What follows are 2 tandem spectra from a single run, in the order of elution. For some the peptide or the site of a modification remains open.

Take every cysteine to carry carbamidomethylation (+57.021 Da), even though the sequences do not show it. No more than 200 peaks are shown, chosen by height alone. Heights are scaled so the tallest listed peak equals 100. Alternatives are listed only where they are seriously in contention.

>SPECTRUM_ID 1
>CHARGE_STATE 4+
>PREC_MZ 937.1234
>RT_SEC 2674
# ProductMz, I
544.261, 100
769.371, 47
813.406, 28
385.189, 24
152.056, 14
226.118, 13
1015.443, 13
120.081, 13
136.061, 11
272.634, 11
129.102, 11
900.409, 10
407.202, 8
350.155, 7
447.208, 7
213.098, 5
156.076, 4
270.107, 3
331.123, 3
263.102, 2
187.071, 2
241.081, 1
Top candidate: no reliable match
Precursor neutral mass: 3744.464 Da

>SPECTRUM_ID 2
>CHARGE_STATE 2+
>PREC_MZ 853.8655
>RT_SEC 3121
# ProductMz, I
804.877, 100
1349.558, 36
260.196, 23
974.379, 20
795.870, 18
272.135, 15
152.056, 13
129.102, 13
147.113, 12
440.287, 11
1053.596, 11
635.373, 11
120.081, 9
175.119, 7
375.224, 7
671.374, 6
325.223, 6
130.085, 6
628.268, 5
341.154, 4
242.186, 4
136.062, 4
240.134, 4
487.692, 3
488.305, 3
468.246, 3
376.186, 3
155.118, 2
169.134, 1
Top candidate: no peptide assigned
Precursor neutral mass: 1705.716 Da

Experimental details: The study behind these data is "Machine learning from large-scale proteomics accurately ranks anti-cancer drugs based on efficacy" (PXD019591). Organism of origin: Homo sapiens. Conditions of this sample: material: cancer cell line. Enzyme: trypsin. MS instrument: Q Exactive Plus.